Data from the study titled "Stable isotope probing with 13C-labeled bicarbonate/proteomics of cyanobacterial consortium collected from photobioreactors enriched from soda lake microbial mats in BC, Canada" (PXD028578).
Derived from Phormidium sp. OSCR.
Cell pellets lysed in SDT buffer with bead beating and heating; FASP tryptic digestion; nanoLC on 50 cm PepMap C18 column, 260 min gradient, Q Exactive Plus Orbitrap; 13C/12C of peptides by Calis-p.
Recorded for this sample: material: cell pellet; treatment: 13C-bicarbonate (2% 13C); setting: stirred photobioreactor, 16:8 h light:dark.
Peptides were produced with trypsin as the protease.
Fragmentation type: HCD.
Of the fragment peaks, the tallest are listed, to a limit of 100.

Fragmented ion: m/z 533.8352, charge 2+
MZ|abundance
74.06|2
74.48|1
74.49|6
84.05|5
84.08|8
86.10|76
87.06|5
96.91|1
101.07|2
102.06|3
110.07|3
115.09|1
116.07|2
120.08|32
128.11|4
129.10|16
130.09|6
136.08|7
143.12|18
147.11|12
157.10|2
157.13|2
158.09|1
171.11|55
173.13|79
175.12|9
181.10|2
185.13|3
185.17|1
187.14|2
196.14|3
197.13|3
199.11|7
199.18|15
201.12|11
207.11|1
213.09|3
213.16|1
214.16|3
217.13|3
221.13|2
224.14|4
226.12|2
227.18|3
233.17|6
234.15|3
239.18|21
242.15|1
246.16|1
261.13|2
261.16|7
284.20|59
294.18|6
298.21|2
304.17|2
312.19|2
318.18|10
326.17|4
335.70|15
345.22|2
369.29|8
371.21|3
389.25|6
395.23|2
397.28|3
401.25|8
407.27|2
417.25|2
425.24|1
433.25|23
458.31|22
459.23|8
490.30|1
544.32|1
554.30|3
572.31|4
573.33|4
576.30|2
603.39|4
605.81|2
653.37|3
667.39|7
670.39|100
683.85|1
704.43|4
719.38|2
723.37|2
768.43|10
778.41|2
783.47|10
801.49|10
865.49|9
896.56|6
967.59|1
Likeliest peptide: VALIPDIVAR
ID confidence: 99%
Also possible: none
Chemical formula: C49H87N13O13
Theoretical neutral mass: 1065.6546 Da
Matched intensity: 51%
Measured neutral mass: 1065.656 Da
Matched peaks: 175.12 = y1 | 246.16 = y2 | 345.22 = y3 | 458.31 = y4 | 573.33 = y5 | 670.39 = y6 | 335.70 = y6++ | 783.47 = y7 | 896.56 = y8 | 967.59 = y9 | 171.11 = b2 | 284.20 = b3 | 397.28 = b4 | 158.09 = y1-NH3 | 704.43 = b7-H2O | 143.12 = a2 | 369.29 = a4 | 157.13 = int AL-CO | 185.13 = int AL | 185.17 = int IV-CO | 199.18 = int LI-CO | 213.09 = int PD | 213.16 = int IV | 227.18 = int LI | 298.21 = int ALI | 326.17 = int IPD | 425.24 = int PDIV | 86.10 = L/I immonium
Probable co-eluting peptide: SIPTLM(+15.99)IFK, charge 2, m/z 533.30; its peaks: 147.11 = y1 | 201.12 = b2 | 294.18 = y2 | 407.27 = y3 | 554.30 = y4 | 667.39 = y5 | 768.43 = y6 | 865.49 = y7